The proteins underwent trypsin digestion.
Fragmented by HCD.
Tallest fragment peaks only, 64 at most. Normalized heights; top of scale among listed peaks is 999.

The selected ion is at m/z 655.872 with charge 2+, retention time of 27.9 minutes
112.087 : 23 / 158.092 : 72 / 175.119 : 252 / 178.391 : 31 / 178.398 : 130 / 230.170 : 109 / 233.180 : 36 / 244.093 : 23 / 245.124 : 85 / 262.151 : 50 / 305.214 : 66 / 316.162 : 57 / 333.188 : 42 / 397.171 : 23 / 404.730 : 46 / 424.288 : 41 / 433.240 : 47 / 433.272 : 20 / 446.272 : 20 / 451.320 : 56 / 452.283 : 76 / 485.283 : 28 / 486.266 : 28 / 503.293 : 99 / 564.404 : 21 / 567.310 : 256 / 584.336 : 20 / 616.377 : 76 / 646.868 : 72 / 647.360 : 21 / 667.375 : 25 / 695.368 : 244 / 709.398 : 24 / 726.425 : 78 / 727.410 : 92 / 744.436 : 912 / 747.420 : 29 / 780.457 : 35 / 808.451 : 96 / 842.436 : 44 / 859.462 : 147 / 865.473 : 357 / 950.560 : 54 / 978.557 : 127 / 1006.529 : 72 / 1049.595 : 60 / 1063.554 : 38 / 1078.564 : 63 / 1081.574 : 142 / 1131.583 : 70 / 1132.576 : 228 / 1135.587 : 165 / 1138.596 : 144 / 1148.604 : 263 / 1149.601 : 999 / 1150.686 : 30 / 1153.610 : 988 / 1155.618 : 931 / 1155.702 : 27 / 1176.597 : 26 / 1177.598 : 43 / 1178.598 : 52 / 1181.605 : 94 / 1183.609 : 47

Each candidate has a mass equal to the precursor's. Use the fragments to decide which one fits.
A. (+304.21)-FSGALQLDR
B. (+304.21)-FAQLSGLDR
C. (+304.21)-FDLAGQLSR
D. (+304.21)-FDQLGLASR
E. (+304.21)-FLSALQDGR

The peptide is (+304.21)-FDQLGLASR (D). A count of matched b and y ions gives 5 for A, 3 for B, 9 for C, 15 for D and 3 for E.

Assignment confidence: very high
Peak labels: y_7 at 744.436; b_5 at 865.473; b_2 at 567.310; y_1 at 175.119; b_3 at 695.368; y_8 at 859.462; b_6 at 978.557; y_5 at 503.293; b_4 at 808.451; y_7-NH3 at 727.410; y_2-NH3 at 245.124; y_7-H2O at 726.425; y_6 at 616.377; b_1 at 452.283; precursor-H2O²⁺ at 646.868; y_1-NH3 at 158.092; tag ion at 305.214; b_7 at 1049.595; y_3-NH3 at 316.162; a_6 at 950.560; y_2 at 262.151; y_8-NH3 at 842.436; y_3 at 333.188; a_1 at 424.288; a_4 at 780.457; y_5-NH3 at 486.266; y_5-H2O at 485.283; a_3 at 667.375; imm. R-NH3 at 112.087; precursor-NH3²⁺ at 647.360; y_4 at 446.272